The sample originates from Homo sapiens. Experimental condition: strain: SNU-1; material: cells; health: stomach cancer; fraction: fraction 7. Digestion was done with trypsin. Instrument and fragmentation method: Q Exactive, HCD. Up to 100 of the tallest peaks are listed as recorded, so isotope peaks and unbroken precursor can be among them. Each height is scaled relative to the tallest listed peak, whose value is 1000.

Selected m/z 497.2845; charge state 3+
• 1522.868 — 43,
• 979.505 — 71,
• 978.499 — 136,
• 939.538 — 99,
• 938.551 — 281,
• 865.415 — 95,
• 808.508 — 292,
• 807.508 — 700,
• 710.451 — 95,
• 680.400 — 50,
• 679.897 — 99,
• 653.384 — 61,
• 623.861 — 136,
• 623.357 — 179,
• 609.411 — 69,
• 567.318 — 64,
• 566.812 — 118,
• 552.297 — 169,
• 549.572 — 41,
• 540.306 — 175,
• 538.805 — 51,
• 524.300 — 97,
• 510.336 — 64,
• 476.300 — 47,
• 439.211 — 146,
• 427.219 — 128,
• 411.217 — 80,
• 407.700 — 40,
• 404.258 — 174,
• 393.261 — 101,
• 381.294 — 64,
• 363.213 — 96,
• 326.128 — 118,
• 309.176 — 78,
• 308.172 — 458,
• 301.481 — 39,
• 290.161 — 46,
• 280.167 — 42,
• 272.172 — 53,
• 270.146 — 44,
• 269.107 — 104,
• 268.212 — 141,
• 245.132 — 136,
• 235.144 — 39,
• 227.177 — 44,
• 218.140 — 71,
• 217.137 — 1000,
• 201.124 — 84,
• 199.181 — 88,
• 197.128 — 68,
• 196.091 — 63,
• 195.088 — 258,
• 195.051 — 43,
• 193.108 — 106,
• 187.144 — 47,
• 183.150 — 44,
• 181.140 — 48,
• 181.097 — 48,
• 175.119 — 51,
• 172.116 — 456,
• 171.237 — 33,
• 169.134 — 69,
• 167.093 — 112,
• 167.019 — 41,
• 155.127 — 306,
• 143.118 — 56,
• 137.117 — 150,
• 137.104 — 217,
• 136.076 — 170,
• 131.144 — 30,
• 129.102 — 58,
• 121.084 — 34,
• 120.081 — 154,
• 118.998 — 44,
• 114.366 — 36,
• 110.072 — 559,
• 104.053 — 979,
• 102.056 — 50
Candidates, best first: {"MLLGHMPTVELLK[+8.0142]": "secure, 99%"}
Mods: a heavy SILAC label on K13 | Calculated mass: 1488.8288 Da | Error: +1.9 ppm | Intensity explained: 73% | From protein: PCI domain-containing protein 2 (PCID2, Q5JVF3) | Residues: 260-272 | Observed mass: 1488.832 Da | Order not fixed by the main ion series: G4-H5
What each peak is: {"102.056": "Imm-E", "104.053": "Imm-M", "110.072": "Imm-H", "137.117": "y1-H2O", "155.127": "y1", "167.093": "int GH-CO", "195.088": "int GH", "196.091": "int GH iso1", "199.181": "int LL-CO", "201.124": "int TV", "217.137": "a2", "218.140": "a2 iso1", "227.177": "int LL", "245.132": "b2", "268.212": "y2", "269.107": "int HM", "308.172": "int LGH", "309.176": "int LGH iso1", "326.128": "int GHM", "381.294": "y3", "404.258": "y7++", "427.219": "int PTVE", "439.211": "int LGHM", "510.336": "y4", "524.300": "a5", "540.306": "int PTVEL", "552.297": "b5", "566.812": "y10++", "567.318": "y10++ iso1", "609.411": "y5", "623.357": "y11++", "623.861": "y11++ iso1", "653.384": "int PTVELL", "679.897": "y12++", "680.400": "y12++ iso1", "710.451": "y6", "807.508": "y7", "808.508": "y7 iso1", "938.551": "y8"}